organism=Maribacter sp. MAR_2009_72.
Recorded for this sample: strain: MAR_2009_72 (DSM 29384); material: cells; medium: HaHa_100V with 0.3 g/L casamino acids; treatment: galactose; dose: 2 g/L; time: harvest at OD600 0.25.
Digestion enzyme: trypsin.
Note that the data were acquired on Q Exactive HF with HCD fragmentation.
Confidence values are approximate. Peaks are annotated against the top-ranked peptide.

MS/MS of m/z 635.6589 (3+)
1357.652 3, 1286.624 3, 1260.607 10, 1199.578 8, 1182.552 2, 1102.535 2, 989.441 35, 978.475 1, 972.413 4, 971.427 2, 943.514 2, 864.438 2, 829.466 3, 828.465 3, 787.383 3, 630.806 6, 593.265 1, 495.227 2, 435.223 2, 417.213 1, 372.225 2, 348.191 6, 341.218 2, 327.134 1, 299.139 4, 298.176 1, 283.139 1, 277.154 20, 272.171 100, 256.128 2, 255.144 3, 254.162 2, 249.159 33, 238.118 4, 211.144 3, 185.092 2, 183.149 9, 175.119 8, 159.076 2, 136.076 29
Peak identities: 175.119 = y1 +R | 272.171 = y2 +P | 864.438 = y8 | 978.475 = y9 +N | 1260.607 = y12 +PNA | 630.806 = y12(2+) | 277.154 = b2 +YL | 348.191 = b3 +A | 435.223 = b4 +S | 254.162 = y2-18 | 255.144 = y2-17 | 417.213 = b4-18 | 249.159 = a2 | 159.076 = int AS | 183.149 = int PI-28 | 185.092 = int SP | 211.144 = int PI | 238.118 = int ASP-18 | 256.128 = int ASP | 283.139 = int PNA | 298.176 = int SPI | 136.076 = immonium Y
Candidates, best first:
* YLASPIPNANGPHVSDPR (fairly confident)
Modifications: none
Chemical formula: C84H129N25O26
Calculated mass: 1903.9541 Da
Explained intensity: 75%